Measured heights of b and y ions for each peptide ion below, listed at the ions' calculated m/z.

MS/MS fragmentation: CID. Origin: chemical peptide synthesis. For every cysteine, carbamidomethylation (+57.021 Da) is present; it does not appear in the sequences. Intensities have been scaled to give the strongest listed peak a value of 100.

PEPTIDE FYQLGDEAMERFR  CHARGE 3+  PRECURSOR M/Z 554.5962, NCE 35
BEGIN PEAKS
m/z 175.119 I 1 "y_1"
m/z 239.648 I 1 "y_3^2+"
m/z 304.169 I 1 "y_4^2+"
m/z 311.139 I 11 "b_2"
m/z 322.187 I 1 "y_2"
m/z 369.689 I 1 "y_5^2+"
m/z 405.208 I 5 "y_6^2+"
m/z 439.198 I 12 "b_3"
m/z 469.729 I 15 "y_7^2+"
m/z 478.288 I 1 "y_3"
m/z 527.243 I 2 "y_8^2+"
m/z 555.753 I 1 "y_9^2+"
m/z 607.331 I 1 "y_4"
m/z 609.303 I 1 "b_5"
m/z 612.296 I 46 "y_10^2+"
m/z 670.801 I 1 "b_11^2+"
m/z 676.325 I 100 "y_11^2+"
m/z 724.330 I 1 "b_6"
m/z 738.372 I 1 "y_5"
m/z 744.335 I 1 "b_12^2+"
m/z 757.856 I 11 "y_12^2+"
m/z 809.409 I 1 "y_6"
m/z 853.373 I 1 "b_7"
m/z 924.410 I 1 "b_8"
m/z 938.451 I 1 "y_7"
m/z 1184.493 I 1 "b_10"
END PEAKS

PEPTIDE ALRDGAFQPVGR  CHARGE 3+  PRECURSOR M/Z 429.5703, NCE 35
BEGIN PEAKS
m/z 166.108 I 1 "y_3^2+"
m/z 171.118 I 3 "b_3^2+"
m/z 175.119 I 21 "y_1"
m/z 185.128 I 19 "b_2"
m/z 214.634 I 96 "y_4^2+"
m/z 232.140 I 26 "y_2"
m/z 257.143 I 2 "b_5^2+"
m/z 278.664 I 15 "y_5^2+"
m/z 292.661 I 7 "b_6^2+"
m/z 331.209 I 21 "y_3"
m/z 341.230 I 24 "b_3"
m/z 352.198 I 100 "y_6^2+"
m/z 366.195 I 49 "b_7^2+"
m/z 416.227 I 72 "y_8^2+"
m/z 428.262 I 1 "y_4"
m/z 430.225 I 1 "b_8^2+"
m/z 456.257 I 9 "b_4"
m/z 473.741 I 5 "y_9^2+"
m/z 478.751 I 4 "b_9^2+"
m/z 513.278 I 6 "b_5"
m/z 528.285 I 12 "b_10^2+"
m/z 551.791 I 15 "y_10^2+"
m/z 556.320 I 33 "y_5"
m/z 584.315 I 63 "b_6"
m/z 608.333 I 3 "y_11^2+"
m/z 703.389 I 2 "y_6"
m/z 731.383 I 44 "b_7"
m/z 774.426 I 1 "y_7"
m/z 859.442 I 32 "b_8"
m/z 956.495 I 1 "b_9"
END PEAKS

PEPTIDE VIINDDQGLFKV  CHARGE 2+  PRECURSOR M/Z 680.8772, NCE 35
BEGIN PEAKS
m/z 213.160 I 15 "b_2"
m/z 246.181 I 23 "y_2"
m/z 326.244 I 11 "b_3"
m/z 346.211 I 1 "y_6^2+"
m/z 393.250 I 29 "y_3"
m/z 403.724 I 1 "y_7^2+"
m/z 440.287 I 5 "b_4"
m/z 461.237 I 1 "y_8^2+"
m/z 506.334 I 6 "y_4"
m/z 518.259 I 3 "y_9^2+"
m/z 555.314 I 9 "b_5"
m/z 563.355 I 22 "y_5"
m/z 574.801 I 100 "y_10^2+"
m/z 622.338 I 17 "b_11^2+"
m/z 631.343 I 15 "y_11^2+"
m/z 670.341 I 6 "b_6"
m/z 691.414 I 8 "y_6"
m/z 798.399 I 7 "b_7"
m/z 806.441 I 16 "y_7"
m/z 855.421 I 5 "b_8"
m/z 921.468 I 23 "y_8"
m/z 968.505 I 29 "b_9"
m/z 1035.510 I 65 "y_9"
m/z 1115.573 I 65 "b_10"
m/z 1148.595 I 72 "y_10"
m/z 1243.668 I 1 "b_11"
m/z 1261.679 I 1 "y_11"
END PEAKS

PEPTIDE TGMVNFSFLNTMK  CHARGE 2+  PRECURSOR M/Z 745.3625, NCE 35
BEGIN PEAKS
m/z 278.153 I 4 "y_2"
m/z 290.117 I 16 "b_3"
m/z 377.202 I 1 "y_6^2+"
m/z 379.201 I 8 "y_3"
m/z 389.185 I 14 "b_4"
m/z 493.244 I 29 "y_4"
m/z 494.252 I 4 "y_8^2+"
m/z 503.228 I 8 "b_5"
m/z 551.273 I 3 "y_9^2+"
m/z 600.808 I 3 "y_10^2+"
m/z 606.328 I 23 "y_5"
m/z 650.297 I 20 "b_6"
m/z 666.328 I 14 "y_11^2+"
m/z 694.839 I 4 "y_12^2+"
m/z 737.329 I 64 "b_7"
m/z 753.396 I 23 "y_6"
m/z 840.428 I 91 "y_7"
m/z 884.397 I 5 "b_8"
m/z 987.497 I 51 "y_8"
m/z 997.481 I 10 "b_9"
m/z 1101.540 I 100 "y_9"
m/z 1111.524 I 7 "b_10"
m/z 1200.608 I 32 "y_10"
m/z 1212.572 I 6 "b_11"
m/z 1331.649 I 2 "y_11"
m/z 1343.612 I 4 "b_12"
m/z 1388.670 I 1 "y_12"
END PEAKS

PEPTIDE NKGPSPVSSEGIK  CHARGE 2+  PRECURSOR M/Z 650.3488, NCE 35
BEGIN PEAKS
m/z 243.145 I 11 "b_2"
m/z 260.197 I 1 "y_2"
m/z 291.156 I 1 "b_6^2+"
m/z 300.167 I 7 "b_3"
m/z 317.218 I 4 "y_3"
m/z 360.200 I 1 "y_7^2+"
m/z 384.206 I 1 "b_8^2+"
m/z 397.219 I 1 "b_4"
m/z 408.727 I 1 "y_8^2+"
m/z 446.261 I 1 "y_4"
m/z 452.243 I 1 "y_9^2+"
m/z 484.251 I 3 "b_5"
m/z 492.243 I 1 "b_10^2+"
m/z 500.769 I 2 "y_10^2+"
m/z 520.754 I 1 "b_11^2+"
m/z 529.280 I 2 "y_11^2+"
m/z 533.293 I 2 "y_5"
m/z 577.296 I 1 "b_12^2+"
m/z 581.304 I 1 "b_6"
m/z 593.327 I 21 "y_12^2+"
m/z 620.325 I 7 "y_6"
m/z 680.373 I 3 "b_7"
m/z 719.393 I 1 "y_7"
m/z 767.405 I 1 "b_8"
m/z 816.446 I 17 "y_8"
m/z 854.437 I 1 "b_9"
m/z 903.478 I 3 "y_9"
m/z 983.479 I 5 "b_10"
m/z 1000.531 I 44 "y_10"
m/z 1040.501 I 3 "b_11"
m/z 1057.552 I 100 "y_11"
m/z 1153.585 I 6 "b_12"
m/z 1185.647 I 1 "y_12"
END PEAKS

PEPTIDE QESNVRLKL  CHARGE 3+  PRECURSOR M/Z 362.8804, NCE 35
BEGIN PEAKS
m/z 132.102 I 4 "y_1"
m/z 187.144 I 1 "y_3^2+"
m/z 258.108 I 1 "b_2"
m/z 260.197 I 1 "y_2"
m/z 265.195 I 5 "y_4^2+"
m/z 314.729 I 23 "y_5^2+"
m/z 371.750 I 15 "y_6^2+"
m/z 373.281 I 1 "y_3"
m/z 414.222 I 7 "b_7^2+"
m/z 415.266 I 65 "y_7^2+"
m/z 459.183 I 1 "b_4"
m/z 478.270 I 100 "b_8^2+"
m/z 529.382 I 1 "y_4"
m/z 558.252 I 1 "b_5"
m/z 628.450 I 1 "y_5"
m/z 714.353 I 1 "b_6"
m/z 827.437 I 1 "b_7"
m/z 829.525 I 1 "y_7"
END PEAKS

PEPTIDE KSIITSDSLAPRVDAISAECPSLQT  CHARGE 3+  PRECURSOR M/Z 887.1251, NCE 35
BEGIN PEAKS
m/z 248.124 I 1 "y_2"
m/z 329.218 I 1 "b_3"
m/z 361.208 I 1 "y_3"
m/z 373.208 I 1 "b_7^2+"
m/z 442.302 I 1 "b_4"
m/z 448.240 I 1 "y_4"
m/z 473.266 I 1 "b_9^2+"
m/z 543.350 I 1 "b_5"
m/z 545.293 I 13 "y_5"
m/z 557.311 I 1 "b_11^2+"
m/z 630.382 I 1 "b_6"
m/z 635.362 I 2 "b_12^2+"
m/z 684.896 I 2 "b_13^2+"
m/z 705.324 I 15 "y_6"
m/z 742.409 I 4 "b_14^2+"
m/z 745.409 I 3 "b_7"
m/z 773.880 I 1 "y_14^2+"
m/z 777.928 I 6 "b_15^2+"
m/z 822.406 I 10 "y_15^2+"
m/z 834.366 I 72 "y_7"
m/z 834.470 I 72 "b_16^2+"
m/z 857.925 I 3 "y_16^2+"
m/z 877.986 I 11 "b_17^2+"
m/z 905.403 I 2 "y_8"
m/z 913.505 I 21 "b_18^2+"
m/z 914.467 I 4 "y_17^2+"
m/z 945.525 I 3 "b_9"
m/z 978.026 I 67 "b_19^2+"
m/z 992.435 I 15 "y_9"
m/z 1015.497 I 1 "y_19^2+"
m/z 1016.562 I 6 "b_10"
m/z 1058.041 I 100 "b_20^2+"
m/z 1059.013 I 31 "y_20^2+"
m/z 1105.519 I 1 "y_10"
m/z 1106.568 I 3 "b_21^2+"
m/z 1109.536 I 1 "y_21^2+"
m/z 1113.615 I 1 "b_11"
m/z 1150.084 I 15 "b_22^2+"
m/z 1166.078 I 1 "y_22^2+"
m/z 1176.557 I 1 "y_11"
m/z 1206.626 I 81 "b_23^2+"
m/z 1222.620 I 1 "y_23^2+"
m/z 1266.136 I 1 "y_24^2+"
m/z 1269.716 I 1 "b_12"
m/z 1270.655 I 4 "b_24^2+"
m/z 1291.583 I 1 "y_12"
m/z 1368.785 I 1 "b_13"
m/z 1390.652 I 1 "y_13"
m/z 1483.812 I 1 "b_14"
m/z 1643.806 I 1 "y_15"
m/z 1827.927 I 1 "y_17"
m/z 1955.044 I 1 "b_19"
END PEAKS

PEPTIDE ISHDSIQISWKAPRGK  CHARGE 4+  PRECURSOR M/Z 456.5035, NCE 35
BEGIN PEAKS
m/z 147.113 I 5 "y_1"
m/z 153.101 I 1 "y_4^3+"
m/z 176.780 I 1 "y_5^3+"
m/z 201.123 I 7 "b_2"
m/z 204.134 I 2 "y_2"
m/z 219.478 I 2 "y_6^3+"
m/z 227.108 I 4 "b_4^2+"
m/z 229.148 I 3 "y_4^2+"
m/z 264.666 I 4 "y_5^2+"
m/z 281.505 I 3 "y_7^3+"
m/z 310.515 I 7 "y_8^3+"
m/z 327.166 I 7 "b_6^2+"
m/z 328.714 I 7 "y_6^2+"
m/z 338.182 I 3 "b_3"
m/z 348.210 I 9 "y_9^3+"
m/z 360.235 I 3 "y_3"
m/z 390.896 I 26 "y_10^3+"
m/z 391.196 I 26 "b_7^2+"
m/z 421.753 I 15 "y_7^2+"
m/z 428.591 I 54 "y_11^3+"
m/z 432.563 I 20 "b_11^3+"
m/z 447.738 I 57 "b_8^2+"
m/z 456.242 I 1 "b_12^3+"
m/z 457.288 I 1 "y_4"
m/z 457.602 I 1 "y_12^3+"
m/z 465.269 I 34 "y_8^2+"
m/z 488.593 I 6 "b_13^3+"
m/z 491.254 I 3 "b_9^2+"
m/z 495.944 I 6 "y_13^3+"
m/z 521.811 I 87 "y_9^2+"
m/z 528.325 I 31 "y_5"
m/z 540.241 I 30 "b_5"
m/z 540.627 I 30 "b_14^3+"
m/z 541.630 I 71 "y_14^3+"
m/z 559.634 I 16 "b_15^3+"
m/z 570.641 I 100 "y_15^3+"
m/z 584.293 I 100 "b_10^2+"
m/z 585.841 I 68 "y_10^2+"
m/z 642.383 I 8 "y_11^2+"
m/z 648.341 I 3 "b_11^2+"
m/z 653.325 I 13 "b_6"
m/z 656.420 I 17 "y_6"
m/z 683.859 I 2 "b_12^2+"
m/z 685.899 I 6 "y_12^2+"
m/z 732.386 I 2 "b_13^2+"
m/z 743.412 I 7 "y_13^2+"
m/z 781.384 I 11 "b_7"
m/z 810.436 I 1 "b_14^2+"
m/z 838.947 I 1 "b_15^2+"
m/z 842.500 I 1 "y_7"
m/z 894.468 I 1 "b_8"
m/z 929.532 I 1 "y_8"
m/z 981.500 I 1 "b_9"
m/z 1042.616 I 1 "y_9"
m/z 1170.674 I 1 "y_10"
END PEAKS

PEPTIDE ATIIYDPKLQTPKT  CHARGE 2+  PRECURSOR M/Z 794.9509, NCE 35
BEGIN PEAKS
m/z 248.160 I 1 "y_2"
m/z 286.176 I 5 "b_3"
m/z 345.213 I 10 "y_3"
m/z 399.260 I 11 "b_4"
m/z 408.253 I 1 "y_7^2+"
m/z 446.261 I 7 "y_4"
m/z 456.779 I 7 "y_8^2+"
m/z 508.295 I 1 "b_9^2+"
m/z 514.293 I 2 "y_9^2+"
m/z 562.324 I 4 "b_5"
m/z 572.324 I 1 "b_10^2+"
m/z 574.320 I 3 "y_5"
m/z 595.824 I 9 "y_10^2+"
m/z 622.848 I 1 "b_11^2+"
m/z 652.366 I 25 "y_11^2+"
m/z 671.374 I 1 "b_12^2+"
m/z 677.350 I 14 "b_6"
m/z 687.404 I 6 "y_6"
m/z 708.909 I 22 "y_12^2+"
m/z 735.422 I 2 "b_13^2+"
m/z 759.432 I 5 "y_13^2+"
m/z 774.403 I 1 "b_7"
m/z 815.499 I 2 "y_7"
m/z 902.498 I 1 "b_8"
m/z 912.551 I 100 "y_8"
m/z 1015.582 I 5 "b_9"
m/z 1027.578 I 31 "y_9"
m/z 1143.641 I 11 "b_10"
m/z 1190.642 I 45 "y_10"
m/z 1244.688 I 26 "b_11"
m/z 1303.726 I 9 "y_11"
m/z 1341.741 I 1 "b_12"
m/z 1416.810 I 1 "y_12"
m/z 1469.836 I 1 "b_13"
END PEAKS

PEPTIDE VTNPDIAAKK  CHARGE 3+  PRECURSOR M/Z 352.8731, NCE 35
BEGIN PEAKS
m/z 138.108 I 1 "y_2^2+"
m/z 147.113 I 2 "y_1"
m/z 201.123 I 13 "b_2"
m/z 209.145 I 2 "y_4^2+"
m/z 265.687 I 12 "y_5^2+"
m/z 275.208 I 5 "y_2"
m/z 315.166 I 2 "b_3"
m/z 323.200 I 3 "y_6^2+"
m/z 346.245 I 3 "y_3"
m/z 371.727 I 19 "y_7^2+"
m/z 412.219 I 1 "b_4"
m/z 417.282 I 9 "y_4"
m/z 428.748 I 100 "y_8^2+"
m/z 455.753 I 1 "b_9^2+"
m/z 479.272 I 59 "y_9^2+"
m/z 527.246 I 7 "b_5"
m/z 530.366 I 3 "y_5"
m/z 640.330 I 1 "b_6"
m/z 645.393 I 1 "y_6"
m/z 711.367 I 1 "b_7"
m/z 742.446 I 3 "y_7"
m/z 782.404 I 1 "b_8"
END PEAKS